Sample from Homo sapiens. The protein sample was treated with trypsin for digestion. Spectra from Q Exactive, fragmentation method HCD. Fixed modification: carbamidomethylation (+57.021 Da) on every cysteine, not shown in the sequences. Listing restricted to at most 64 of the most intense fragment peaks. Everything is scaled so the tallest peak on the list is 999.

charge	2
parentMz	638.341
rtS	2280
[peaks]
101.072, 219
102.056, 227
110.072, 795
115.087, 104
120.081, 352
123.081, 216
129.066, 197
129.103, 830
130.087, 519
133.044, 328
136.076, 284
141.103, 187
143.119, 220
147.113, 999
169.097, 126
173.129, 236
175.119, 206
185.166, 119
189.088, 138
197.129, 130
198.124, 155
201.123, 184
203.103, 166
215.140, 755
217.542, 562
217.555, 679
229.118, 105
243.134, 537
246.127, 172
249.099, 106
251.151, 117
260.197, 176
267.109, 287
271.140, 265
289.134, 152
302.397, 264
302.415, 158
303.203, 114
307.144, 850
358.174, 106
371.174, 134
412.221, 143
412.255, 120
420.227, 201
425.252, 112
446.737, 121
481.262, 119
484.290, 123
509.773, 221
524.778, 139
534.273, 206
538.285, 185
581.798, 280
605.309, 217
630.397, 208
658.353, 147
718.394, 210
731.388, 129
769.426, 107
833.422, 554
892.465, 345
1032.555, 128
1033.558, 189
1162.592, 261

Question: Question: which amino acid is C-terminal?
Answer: K, that is, lysine.

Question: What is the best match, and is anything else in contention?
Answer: ISK(+114.04)DLANICK 99%

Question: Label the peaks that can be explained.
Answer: y(1) 147.113, y(2) 307.144, y(1)-H2O 129.103, y(7) 833.422, y(1)-NH3 130.087, imm(C(cam)) 133.044, y(9)^2 581.798, y(9) 1162.592, a(2) 173.129, y(5) 605.309, y(6) 718.394, y(4) 534.273, y(3) 420.227, y(8)^2 538.285, b(2) 201.123, y(2)-H2O 289.134, internal LANI 412.255, b(3)-H2O 425.252